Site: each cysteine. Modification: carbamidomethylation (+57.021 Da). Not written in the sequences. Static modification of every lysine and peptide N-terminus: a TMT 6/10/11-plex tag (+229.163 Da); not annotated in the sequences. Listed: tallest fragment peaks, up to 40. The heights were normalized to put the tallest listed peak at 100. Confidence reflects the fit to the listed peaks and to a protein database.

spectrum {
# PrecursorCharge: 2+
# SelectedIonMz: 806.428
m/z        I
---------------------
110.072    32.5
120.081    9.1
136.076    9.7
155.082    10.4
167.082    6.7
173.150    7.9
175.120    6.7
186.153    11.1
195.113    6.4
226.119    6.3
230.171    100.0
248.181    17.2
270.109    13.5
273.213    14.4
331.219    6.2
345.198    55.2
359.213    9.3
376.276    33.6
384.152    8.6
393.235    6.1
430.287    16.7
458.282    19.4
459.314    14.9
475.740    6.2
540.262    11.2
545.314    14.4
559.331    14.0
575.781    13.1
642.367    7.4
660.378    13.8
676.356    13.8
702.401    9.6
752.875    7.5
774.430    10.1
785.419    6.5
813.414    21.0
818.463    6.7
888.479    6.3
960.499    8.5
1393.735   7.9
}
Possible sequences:
#1 N[Deamidated]ITTWNEM[Oxidation]K (0.99)
PTMs: deamidation on N1 and oxidation on M8 | Chemical formula: C65[13C]8H116N14[15N]2O22S | Monoisotopic mass: 1610.8380 Da | Cleavages seen: 6 of 8 | Protein: Heparan sulfate 2-O-sulfotransferase 1 (Hs2st1, Q8R3H7) | Residues: 127-135 | Protein's organism: Mus musculus | Residues the ladder does not order: W5-N6, E7-M8
Interpreted peaks: intact tag = 230.171, b1 = 345.198, y1 = 376.276, a2 = 430.287, b2 = 458.282, y2-CH4SO = 459.314, b3 = 559.331, b4-H2O = 642.367, b4 = 660.378, y4-CH4SO = 702.401, parent-CH4SO 2+ = 774.430, y5-CH4SO = 888.479, b6 = 960.499

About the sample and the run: The origin of the sample is Mus musculus. Recorded for this sample: strain: C57BL/6J; material: pancreatic islets.